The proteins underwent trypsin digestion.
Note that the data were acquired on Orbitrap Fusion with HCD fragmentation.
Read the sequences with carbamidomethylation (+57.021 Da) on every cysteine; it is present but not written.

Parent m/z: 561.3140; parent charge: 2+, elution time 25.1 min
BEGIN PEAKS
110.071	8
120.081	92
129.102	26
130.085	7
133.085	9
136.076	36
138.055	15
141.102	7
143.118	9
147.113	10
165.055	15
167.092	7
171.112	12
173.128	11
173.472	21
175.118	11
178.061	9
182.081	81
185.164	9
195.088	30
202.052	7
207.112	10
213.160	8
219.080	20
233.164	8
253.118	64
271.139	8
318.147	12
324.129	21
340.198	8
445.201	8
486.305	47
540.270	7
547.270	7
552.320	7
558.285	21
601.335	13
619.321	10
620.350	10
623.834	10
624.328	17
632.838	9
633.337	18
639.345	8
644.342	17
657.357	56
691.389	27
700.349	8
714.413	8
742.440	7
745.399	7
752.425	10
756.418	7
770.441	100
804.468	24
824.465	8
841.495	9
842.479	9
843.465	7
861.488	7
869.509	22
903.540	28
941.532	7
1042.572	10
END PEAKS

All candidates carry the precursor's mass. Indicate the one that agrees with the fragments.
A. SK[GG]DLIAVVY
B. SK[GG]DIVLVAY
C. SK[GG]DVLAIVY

B, i.e. SK[GG]DIVLVAY. Count of matched b and y ions: 3 for A, 7 for B and 3 for C.

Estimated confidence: confident, 99%
Identified fragments: Y immonium (136.076), y1+ (182.081), y2+ (253.118), b3+ (445.201), b4+ (558.285), b5-H2O+ (639.345), b5+ (657.357), b6-H2O+ (752.425), b6+ (770.441), b7+ (869.509)